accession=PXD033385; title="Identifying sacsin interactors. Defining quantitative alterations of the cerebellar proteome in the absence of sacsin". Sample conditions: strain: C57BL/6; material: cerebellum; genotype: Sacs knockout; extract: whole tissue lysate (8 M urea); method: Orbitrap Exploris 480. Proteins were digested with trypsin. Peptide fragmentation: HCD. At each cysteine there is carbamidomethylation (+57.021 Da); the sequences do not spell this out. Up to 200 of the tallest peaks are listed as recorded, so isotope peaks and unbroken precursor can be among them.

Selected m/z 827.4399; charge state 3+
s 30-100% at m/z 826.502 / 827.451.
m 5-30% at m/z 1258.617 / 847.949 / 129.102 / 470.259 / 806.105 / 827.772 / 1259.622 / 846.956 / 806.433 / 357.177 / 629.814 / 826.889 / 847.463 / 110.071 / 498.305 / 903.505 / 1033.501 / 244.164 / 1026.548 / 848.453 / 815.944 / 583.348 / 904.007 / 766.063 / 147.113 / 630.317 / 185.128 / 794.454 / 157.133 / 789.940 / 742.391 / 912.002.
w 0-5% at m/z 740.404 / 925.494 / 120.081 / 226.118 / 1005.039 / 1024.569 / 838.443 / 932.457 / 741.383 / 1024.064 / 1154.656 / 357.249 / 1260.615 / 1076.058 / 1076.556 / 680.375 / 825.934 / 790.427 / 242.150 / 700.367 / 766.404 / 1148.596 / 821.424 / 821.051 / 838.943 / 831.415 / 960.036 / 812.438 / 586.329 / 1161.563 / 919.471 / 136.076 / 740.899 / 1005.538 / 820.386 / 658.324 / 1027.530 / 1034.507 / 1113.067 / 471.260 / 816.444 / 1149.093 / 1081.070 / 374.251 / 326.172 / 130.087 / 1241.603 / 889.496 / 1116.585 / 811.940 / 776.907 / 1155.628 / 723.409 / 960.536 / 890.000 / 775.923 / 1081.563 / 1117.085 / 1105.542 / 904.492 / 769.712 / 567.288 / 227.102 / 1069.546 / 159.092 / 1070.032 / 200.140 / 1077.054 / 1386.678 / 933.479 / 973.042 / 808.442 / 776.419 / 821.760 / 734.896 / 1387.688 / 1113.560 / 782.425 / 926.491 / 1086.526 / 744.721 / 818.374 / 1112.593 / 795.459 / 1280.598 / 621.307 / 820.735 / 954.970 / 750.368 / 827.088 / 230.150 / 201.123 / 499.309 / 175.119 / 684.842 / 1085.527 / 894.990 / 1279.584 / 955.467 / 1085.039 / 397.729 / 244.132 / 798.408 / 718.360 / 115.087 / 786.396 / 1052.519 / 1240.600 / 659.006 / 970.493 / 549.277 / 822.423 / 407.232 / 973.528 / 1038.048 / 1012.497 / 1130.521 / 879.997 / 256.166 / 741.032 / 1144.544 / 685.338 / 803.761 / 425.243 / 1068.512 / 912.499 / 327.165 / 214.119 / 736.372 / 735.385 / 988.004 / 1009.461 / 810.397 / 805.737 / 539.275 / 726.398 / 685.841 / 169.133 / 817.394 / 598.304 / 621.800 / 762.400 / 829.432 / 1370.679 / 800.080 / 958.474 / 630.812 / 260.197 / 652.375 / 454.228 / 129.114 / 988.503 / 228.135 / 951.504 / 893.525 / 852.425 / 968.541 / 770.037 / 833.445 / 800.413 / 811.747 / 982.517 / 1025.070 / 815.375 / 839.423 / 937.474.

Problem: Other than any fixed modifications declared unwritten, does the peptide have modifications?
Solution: Yes, the peptide carries oxidation on M20.

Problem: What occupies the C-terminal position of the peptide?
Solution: Residue: lysine (K).

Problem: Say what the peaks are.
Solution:
* 147.11 = y1
* 260.20 = y2
* 407.23 = y3
* 1086.53 = y10
* 734.90 = y13^2+
* 847.95 = y15^2+
* 912.00 = y16^2+
* 1005.04 = y17^2+
* 1069.55 = y18^2+
* 1113.07 = y19^2+
* 1148.60 = y20^2+
* 766.06 = y20^3+
* 803.76 = y21^3+
* 185.13 = b2
* 256.17 = b3
* 658.32 = b6
* 1012.50 = b9
* 789.94 = b14^2+
* 919.47 = b17^2+
* 988.00 = b18^2+
* 129.10 = y1-H2O
* 130.09 = y1-NH3
* 838.44 = y8-CH4SO
* 1068.51 = y10-H2O
* 726.40 = y13-NH3^2+
* 790.43 = y14-H2O^2+
* 815.94 = y15-CH4SO^2+
* 839.42 = y15-NH3^2+
* 880.00 = y16-CH4SO^2+
* 973.04 = y17-CH4SO^2+
* 1081.07 = y19-CH4SO^2+
* 454.23 = b5-H2O
* 157.13 = a2
* 806.11 = precursor-CH4SO^3+
* 821.42 = precursor-H2O^3+
* 110.07 = imm(H)
* 129.11 = imm(R)
* 159.09 = imm(W)
* 806.43 = precursor-CH4SO^3+ iso1
* 816.44 = y15-CH4SO^2+ iso1
* 821.76 = precursor-H2O^3+ iso1
* 848.45 = y15^2+ iso1
* 912.50 = y16^2+ iso1
* 988.50 = b18^2+ iso1
* 1005.54 = y17^2+ iso1
* 1081.56 = y19-CH4SO^2+ iso1
* 1113.56 = y19^2+ iso1
* 1149.09 = y20^2+ iso1

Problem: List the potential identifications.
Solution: ALASEWKPEIRLPSGSDHVM[Oxidation]LK
Conf.: 99%